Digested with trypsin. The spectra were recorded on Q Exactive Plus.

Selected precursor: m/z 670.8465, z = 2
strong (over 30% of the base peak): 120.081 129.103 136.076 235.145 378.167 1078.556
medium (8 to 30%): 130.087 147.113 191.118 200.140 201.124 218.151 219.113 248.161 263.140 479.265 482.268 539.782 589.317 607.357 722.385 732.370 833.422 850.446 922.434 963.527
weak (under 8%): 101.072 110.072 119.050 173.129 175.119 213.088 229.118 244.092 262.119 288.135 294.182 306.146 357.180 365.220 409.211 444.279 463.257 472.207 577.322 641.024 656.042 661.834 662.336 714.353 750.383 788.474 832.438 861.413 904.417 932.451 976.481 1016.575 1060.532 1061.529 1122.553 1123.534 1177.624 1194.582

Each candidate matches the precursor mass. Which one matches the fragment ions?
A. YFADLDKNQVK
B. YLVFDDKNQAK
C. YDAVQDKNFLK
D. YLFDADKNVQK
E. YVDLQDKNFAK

Answer: E, YVDLQDKNFAK.

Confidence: almost certain, 99%
Annotation: 147.113 (y1), 218.151 (y2), 365.220 (y3), 479.265 (y4), 607.357 (y5), 722.385 (y6), 850.446 (y7), 963.527 (y8), 482.268 (y8++), 1078.556 (y9), 539.782 (y9++), 1177.624 (y10), 589.317 (y10++), 263.140 (b2), 378.167 (b3), 976.481 (b8), 1194.582 (b10), 129.103 (y1-H2O), 130.087 (y1-NH3), 200.140 (y2-H2O), 201.124 (y2-NH3), 832.438 (y7-H2O), 833.422 (y7-NH3), 1061.529 (y9-NH3), 235.145 (a2), 662.336 (prec-NH3++), 191.118 (int. FA-CO), 219.113 (int. FA), 229.118 (int. DL), 244.092 (int. QD), 262.119 (int. NF), 357.180 (int. DLQ), 472.207 (int. DLQD), 101.072 (immonium Q), 120.081 (immonium F), 136.076 (immonium Y)